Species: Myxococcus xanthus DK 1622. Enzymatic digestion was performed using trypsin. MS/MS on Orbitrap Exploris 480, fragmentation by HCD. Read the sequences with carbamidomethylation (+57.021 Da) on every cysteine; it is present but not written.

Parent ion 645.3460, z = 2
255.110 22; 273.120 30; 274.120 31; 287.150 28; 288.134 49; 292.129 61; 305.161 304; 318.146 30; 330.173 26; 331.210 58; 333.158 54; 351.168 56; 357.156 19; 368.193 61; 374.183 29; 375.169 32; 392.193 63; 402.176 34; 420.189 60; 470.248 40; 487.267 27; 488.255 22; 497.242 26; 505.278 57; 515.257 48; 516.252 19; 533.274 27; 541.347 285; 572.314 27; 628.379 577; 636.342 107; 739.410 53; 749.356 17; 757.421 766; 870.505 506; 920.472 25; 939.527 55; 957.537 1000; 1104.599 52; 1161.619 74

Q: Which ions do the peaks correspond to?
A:
274.12,int. GFS-18
292.13,int. GFS
305.16,a4
331.21,y3
333.16,b4
392.19,a5
402.18,b5-18
420.19,b5
505.28,a6
515.26,b6-18
533.27,b6
541.35,y5
572.31,y11-18^2
628.38,y6
636.34,parent-18^2
739.41,y7-18
757.42,y7
870.51,y8
939.53,y9-18
957.54,y9
1104.60,y10
1161.62,y11

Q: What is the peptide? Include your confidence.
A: GAGFSLESPLGVR - near certain

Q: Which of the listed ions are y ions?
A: y3, y5, y6, y7, y8, y9, y10 and y11.

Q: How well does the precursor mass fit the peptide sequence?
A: Calculation gives m/z 645.3461, hence an error of -0.1 ppm.